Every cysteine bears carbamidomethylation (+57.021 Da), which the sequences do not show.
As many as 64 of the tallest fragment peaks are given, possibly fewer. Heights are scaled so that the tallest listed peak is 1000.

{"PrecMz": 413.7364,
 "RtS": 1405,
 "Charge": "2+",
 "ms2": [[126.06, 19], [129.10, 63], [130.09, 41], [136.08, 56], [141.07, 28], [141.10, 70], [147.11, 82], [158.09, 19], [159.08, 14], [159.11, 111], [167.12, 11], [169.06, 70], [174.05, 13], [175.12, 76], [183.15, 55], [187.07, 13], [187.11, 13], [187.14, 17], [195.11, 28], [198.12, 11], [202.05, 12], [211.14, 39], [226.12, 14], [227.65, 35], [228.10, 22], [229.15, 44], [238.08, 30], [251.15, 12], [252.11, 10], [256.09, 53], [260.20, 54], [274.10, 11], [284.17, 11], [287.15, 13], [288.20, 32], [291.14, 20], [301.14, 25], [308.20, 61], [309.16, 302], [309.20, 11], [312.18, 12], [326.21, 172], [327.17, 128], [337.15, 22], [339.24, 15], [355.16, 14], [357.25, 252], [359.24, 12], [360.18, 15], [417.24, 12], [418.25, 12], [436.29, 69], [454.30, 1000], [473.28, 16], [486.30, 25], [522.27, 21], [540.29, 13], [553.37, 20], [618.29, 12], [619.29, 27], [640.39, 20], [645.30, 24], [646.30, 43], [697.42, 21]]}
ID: EGSVPPLK
Estimated confidence: 99%
PTMs: none; Chemical formula: C37H63N9O12; Error: -1.7 ppm; Explained intensity: 60%; Protein's organism: Homo sapiens; Order taken from the database: none
Assigned peaks:
- y1-18, 129.10
- y1-17, 130.09
- y1, 147.11
- a2, 159.08
- SV-28 internal, 159.11
- PP-28 internal, 167.12
- b2-18, 169.06
- PL-28 internal, 183.15
- b2, 187.07
- SV internal, 187.11
- PP internal, 195.11
- PL internal, 211.14
- y4(2+), 227.65
- b3-18, 256.09
- y2, 260.20
- b3, 274.10
- PPL internal, 308.20
- y3-18, 339.24
- b4-18, 355.16
- y3, 357.25
- y4-18, 436.29
- y4, 454.30
- y5, 553.37
- y7, 697.42

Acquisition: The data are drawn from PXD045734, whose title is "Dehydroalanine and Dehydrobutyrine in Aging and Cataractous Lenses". Organism of origin: Homo sapiens. Experimental condition: material: lens fiber cells; extract: urea-insoluble fraction. Cleavage enzyme: trypsin. Peptides were fragmented with HCD and the spectra were recorded on Q Exactive.